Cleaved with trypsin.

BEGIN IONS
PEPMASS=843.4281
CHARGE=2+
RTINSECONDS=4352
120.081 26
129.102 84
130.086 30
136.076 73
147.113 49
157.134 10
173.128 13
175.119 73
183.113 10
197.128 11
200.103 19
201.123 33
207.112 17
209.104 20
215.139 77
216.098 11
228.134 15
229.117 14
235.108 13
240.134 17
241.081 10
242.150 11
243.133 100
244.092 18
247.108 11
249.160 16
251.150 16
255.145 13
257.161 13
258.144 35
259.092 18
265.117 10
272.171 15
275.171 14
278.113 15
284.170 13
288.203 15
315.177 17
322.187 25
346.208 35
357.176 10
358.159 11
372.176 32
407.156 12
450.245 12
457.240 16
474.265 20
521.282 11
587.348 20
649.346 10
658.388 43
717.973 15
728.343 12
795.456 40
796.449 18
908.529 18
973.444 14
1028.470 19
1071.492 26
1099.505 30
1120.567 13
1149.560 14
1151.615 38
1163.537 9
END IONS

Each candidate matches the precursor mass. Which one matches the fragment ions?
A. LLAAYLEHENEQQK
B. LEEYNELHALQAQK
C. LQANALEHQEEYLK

It's B: LEEYNELHALQAQK.

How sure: confident
Peaks accounted for:
- y(1), 147.113
- y(2), 275.171
- y(3), 346.208
- y(4), 474.265
- y(5), 587.348
- y(6), 658.388
- y(8), 908.529
- y(10), 1151.615
- b(2), 243.133
- b(3), 372.176
- b(8), 1028.470
- b(9), 1099.505
- y(1)-H2O, 129.102
- y(1)-NH3, 130.086
- y(2)-H2O, 257.161
- y(2)-NH3, 258.144
- y(4)-NH3, 457.240
- a(2), 215.139
- int. QA, 200.103
- int. HA, 209.104
- int. NE-CO, 216.098
- int. EE-H2O, 241.081
- int. LQ, 242.150
- int. NE, 244.092
- int. LH, 251.150
- int. EE, 259.092
- int. YN, 278.113
- int. LHA, 322.187
- int. NEL, 357.176
- int. EYN, 407.156
- int. HALQ, 450.245
- immonium Y, 136.076